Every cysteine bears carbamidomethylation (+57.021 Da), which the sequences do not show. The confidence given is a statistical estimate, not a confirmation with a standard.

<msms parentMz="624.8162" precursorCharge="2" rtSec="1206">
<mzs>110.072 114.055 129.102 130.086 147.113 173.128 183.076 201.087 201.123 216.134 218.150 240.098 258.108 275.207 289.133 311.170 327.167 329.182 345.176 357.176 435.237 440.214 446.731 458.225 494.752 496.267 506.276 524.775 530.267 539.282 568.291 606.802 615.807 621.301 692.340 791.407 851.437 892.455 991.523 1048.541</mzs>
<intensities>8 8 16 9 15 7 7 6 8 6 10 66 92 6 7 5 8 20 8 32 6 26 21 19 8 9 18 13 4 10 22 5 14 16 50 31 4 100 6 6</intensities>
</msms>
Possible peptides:
  (ac)-ASGVTVADACKK (confident, 99%)
Formula: C51H89N15O19S; Monoisotopic mass: 1247.6180 Da; Precursor error: -0.1 ppm; Bond coverage: 11 of 11; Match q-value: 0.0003; From protein: ADF-H domain-containing protein (PSYICH_LOCUS6932, A0A9P0CVM0); Residues: 2-13; Precursor neutral mass: 1247.618 Da; Order taken from the database: none
Peaks accounted for: 114.055: b1, 129.102: y1-H2O, 130.086: y1-NH3, 147.113: y1, 173.128: internal-VT-CO, 183.076: b2-H2O, 201.087: b2, 201.123: internal-VT, 240.098: b3-H2O, 258.108: b3, 275.207: y2, 289.133: internal-CK, 329.182: a4, 345.176: internal-SGVT, 357.176: b4, 435.237: y3, 440.214: b5-H2O, 446.731: y8²⁺, 458.225: b5, 496.267: y9²⁺, 506.276: y4, 524.775: y10²⁺, 539.282: b6-H2O, 568.291: y11²⁺, 615.807: precursor-H2O²⁺, 621.301: y5, 692.340: y6, 791.407: y7, 892.455: y8, 991.523: y9, 1048.541: y10

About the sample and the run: The sample was obtained from Psylliodes chrysocephalus. Experimental condition: material: whole body, adult females (pool of 4). The proteins underwent trypsin digestion. Instrument and fragmentation method: Q Exactive, HCD.